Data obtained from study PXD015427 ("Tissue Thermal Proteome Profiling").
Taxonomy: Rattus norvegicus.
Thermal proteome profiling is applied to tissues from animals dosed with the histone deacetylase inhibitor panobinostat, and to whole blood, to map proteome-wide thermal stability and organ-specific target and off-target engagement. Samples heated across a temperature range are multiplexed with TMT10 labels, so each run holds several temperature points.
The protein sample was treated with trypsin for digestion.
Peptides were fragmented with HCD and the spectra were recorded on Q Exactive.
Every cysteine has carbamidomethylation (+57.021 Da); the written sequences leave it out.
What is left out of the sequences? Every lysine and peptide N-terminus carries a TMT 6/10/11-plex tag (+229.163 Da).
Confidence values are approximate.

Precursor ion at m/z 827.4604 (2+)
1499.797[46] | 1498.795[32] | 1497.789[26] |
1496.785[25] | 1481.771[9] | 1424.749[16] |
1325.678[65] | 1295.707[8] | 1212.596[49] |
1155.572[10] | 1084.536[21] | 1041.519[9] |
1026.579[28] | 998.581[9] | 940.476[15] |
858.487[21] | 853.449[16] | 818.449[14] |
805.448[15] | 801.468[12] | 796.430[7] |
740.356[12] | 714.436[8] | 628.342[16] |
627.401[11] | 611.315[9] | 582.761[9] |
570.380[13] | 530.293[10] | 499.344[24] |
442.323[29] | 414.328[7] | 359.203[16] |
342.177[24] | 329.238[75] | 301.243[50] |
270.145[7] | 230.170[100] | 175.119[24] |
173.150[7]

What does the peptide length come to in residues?
It contains 16 residues.

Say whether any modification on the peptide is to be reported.
Negative.

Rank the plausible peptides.
VLGAGSSGPAPATPSR (99%)

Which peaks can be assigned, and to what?
175.119 [y1]; 359.203 [y3]; 628.342 [y6]; 796.430 [y8]; 853.449 [y9]; 940.476 [y10]; 1084.536 [y12]; 1155.572 [y13]; 1212.596 [y14]; 1325.678 [y15]; 329.238 [b1]; 442.323 [b2]; 499.344 [b3]; 570.380 [b4]; 627.401 [b5]; 714.436 [b6]; 801.468 [b7]; 858.487 [b8]; 1026.579 [b10]; 1295.707 [b13]; 342.177 [y3-17]; 611.315 [y6-17]; 301.243 [a1]; 414.328 [a2]; 998.581 [a10]; 818.449 [p-18^2]; 270.145 [int(PAT)]; 230.170 [tag ion]

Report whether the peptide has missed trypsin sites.
Zero.